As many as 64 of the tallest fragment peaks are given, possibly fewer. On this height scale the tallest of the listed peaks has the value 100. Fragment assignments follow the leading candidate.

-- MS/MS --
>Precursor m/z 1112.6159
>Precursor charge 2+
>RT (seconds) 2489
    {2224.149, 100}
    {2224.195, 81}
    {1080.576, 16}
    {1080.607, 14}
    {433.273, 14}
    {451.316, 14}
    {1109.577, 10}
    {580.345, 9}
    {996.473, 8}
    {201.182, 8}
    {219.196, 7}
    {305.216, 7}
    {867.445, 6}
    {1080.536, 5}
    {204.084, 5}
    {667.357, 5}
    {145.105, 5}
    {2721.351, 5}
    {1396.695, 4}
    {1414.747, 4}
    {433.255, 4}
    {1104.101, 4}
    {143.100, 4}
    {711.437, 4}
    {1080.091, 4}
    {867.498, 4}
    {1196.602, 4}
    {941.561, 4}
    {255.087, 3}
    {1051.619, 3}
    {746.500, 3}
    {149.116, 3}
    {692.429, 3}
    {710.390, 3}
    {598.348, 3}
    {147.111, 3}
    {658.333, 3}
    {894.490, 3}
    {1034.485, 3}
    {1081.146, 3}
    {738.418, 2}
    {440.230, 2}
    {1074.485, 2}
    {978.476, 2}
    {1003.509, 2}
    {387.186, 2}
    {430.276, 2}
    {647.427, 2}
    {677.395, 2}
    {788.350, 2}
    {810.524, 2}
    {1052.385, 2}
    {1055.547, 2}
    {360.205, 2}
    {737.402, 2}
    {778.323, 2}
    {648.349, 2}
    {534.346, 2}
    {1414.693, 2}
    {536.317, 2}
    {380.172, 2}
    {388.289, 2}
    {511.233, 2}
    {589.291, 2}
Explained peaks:
- b1, 433.27
- y1, 451.32
- b2, 580.35
- y2, 598.35
- y3, 711.44
- b4, 738.42
- b5, 867.45
- y5, 941.56
- b6-18, 978.48
- parent-17^2+, 1104.10
- b7, 1109.58
- b8, 1196.60
- b10-18, 1396.70
- b10, 1414.69
Proposed peptide: [+304.2054]-QFSAEEISSMVLM[+15.9949]K[+304.2054]
Reliability: very high
Runners-up: n/a
Error: +19.4 ppm
Explained intensity: 19%
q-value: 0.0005
Observed mass: 2223.217 Da
Order taken from the database: S3-A4, E6-I7

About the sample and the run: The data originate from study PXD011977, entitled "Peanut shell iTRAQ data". The sample was taken from Arachis hypogaea. Recorded for this sample: run type: fraction series; material: shell; extract: high-pH reversed-phase peptide fraction; itraq channels: mixed treatment conditions. The digestion used trypsin. Acquired on TripleTOF 5600.